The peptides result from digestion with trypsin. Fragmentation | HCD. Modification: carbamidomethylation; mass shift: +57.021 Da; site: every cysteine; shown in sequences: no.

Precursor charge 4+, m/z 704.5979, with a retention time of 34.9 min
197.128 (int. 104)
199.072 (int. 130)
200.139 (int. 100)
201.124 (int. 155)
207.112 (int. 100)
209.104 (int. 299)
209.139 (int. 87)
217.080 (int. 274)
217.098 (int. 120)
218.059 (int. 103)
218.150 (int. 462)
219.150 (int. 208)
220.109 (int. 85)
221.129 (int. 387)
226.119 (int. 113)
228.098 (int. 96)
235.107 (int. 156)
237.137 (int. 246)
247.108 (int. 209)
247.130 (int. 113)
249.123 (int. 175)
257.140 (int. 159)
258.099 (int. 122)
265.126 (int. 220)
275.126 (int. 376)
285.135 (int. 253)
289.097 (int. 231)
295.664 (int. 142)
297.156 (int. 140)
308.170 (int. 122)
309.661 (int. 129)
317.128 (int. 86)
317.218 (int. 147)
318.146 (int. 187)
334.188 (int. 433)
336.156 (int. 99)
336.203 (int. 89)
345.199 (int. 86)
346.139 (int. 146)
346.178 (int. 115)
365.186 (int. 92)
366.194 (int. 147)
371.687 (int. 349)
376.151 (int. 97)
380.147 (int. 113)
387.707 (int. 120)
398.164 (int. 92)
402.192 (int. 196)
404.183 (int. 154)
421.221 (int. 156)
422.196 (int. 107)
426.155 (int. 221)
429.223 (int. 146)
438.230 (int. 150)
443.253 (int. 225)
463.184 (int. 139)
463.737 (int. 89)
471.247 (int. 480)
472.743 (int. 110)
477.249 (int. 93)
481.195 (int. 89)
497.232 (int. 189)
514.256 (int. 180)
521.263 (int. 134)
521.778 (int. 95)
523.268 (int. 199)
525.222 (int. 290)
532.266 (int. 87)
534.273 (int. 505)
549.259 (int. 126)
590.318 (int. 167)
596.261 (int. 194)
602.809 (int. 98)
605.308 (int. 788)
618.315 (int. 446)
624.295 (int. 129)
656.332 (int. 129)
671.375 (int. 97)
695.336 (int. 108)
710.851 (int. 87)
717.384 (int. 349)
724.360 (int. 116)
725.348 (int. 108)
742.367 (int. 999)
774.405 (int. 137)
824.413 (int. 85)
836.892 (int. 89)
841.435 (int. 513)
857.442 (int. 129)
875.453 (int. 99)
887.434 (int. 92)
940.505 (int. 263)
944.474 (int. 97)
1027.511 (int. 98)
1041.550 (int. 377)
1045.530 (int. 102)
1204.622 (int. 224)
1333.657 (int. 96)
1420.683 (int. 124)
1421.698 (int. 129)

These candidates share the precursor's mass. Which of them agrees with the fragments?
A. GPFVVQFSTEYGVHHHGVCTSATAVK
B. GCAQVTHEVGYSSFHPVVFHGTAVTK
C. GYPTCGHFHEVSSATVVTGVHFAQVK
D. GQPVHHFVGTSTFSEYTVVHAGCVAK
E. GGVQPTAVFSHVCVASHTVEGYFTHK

Candidate D, GQPVHHFVGTSTFSEYTVVHAGCVAK. b and y ions that find a matching peak: 1 for A, 2 for B, 2 for C, 17 for D and 2 for E.

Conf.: 99%
Fragment assignments: 218.15 [y2] | 317.22 [y3] | 477.25 [y4] | 534.27 [y5] | 605.31 [y6] | 742.37 [y7] | 371.69 [y7^2+] | 841.44 [y8] | 421.22 [y8^2+] | 940.51 [y9] | 1041.55 [y10] | 1204.62 [y11] | 602.81 [y11^2+] | 1333.66 [y12] | 1420.68 [y13] | 710.85 [y13^2+] | 656.33 [b6] | 200.14 [y2-H2O] | 201.12 [y2-NH3] | 725.35 [y7-NH3] | 824.41 [y8-NH3] | 265.13 [b3-H2O] | 365.19 [b4-NH3] | 471.25 [b9-H2O^2+] | 289.10 [internal-AGC] | 308.17 [internal-VHA] | 317.13 [internal-GCV] | 318.15 [internal-STF-H2O] | 334.19 [internal-PVH] | 336.16 [internal-STF] | 336.20 [internal-VVH] | 380.15 [internal-SEY] | 422.20 [internal-HHF] | 426.16 [internal-HAGC] | 481.20 [internal-SEYT] | 521.26 [internal-VHHF] | 618.32 [internal-PVHHF] | 717.38 [internal-PVHHFV] | 1421.70 [y13 iso1]